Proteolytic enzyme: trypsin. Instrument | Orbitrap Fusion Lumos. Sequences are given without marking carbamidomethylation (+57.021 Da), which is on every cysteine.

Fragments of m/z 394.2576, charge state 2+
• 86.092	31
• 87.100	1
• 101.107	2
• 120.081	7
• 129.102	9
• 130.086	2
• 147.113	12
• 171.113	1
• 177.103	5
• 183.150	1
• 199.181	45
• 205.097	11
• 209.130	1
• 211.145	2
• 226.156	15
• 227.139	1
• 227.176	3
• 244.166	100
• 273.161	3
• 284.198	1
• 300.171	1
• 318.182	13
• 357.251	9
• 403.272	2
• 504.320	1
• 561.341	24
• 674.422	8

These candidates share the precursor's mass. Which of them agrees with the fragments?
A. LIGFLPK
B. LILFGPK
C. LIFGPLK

LIGFLPK, labeled A. Counting the matched b and y ions gives 8 for A, 5 for B and 5 for C.

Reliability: 99%
Annotation: imm(K) 101.107, imm(F) 120.081, y1-H2O 129.102, y1-NH3 130.086, y1 147.113, int IG 171.113, int GF-CO 177.103, int LP-CO 183.150, a2 199.181, int GF 205.097, int LP 211.145, y2-H2O 226.156, y2-NH3 227.139, b2 227.176, y2 244.166, b3 284.198, int IGF 318.182, y3 357.251, y4 504.320, y5 561.341, y6 674.422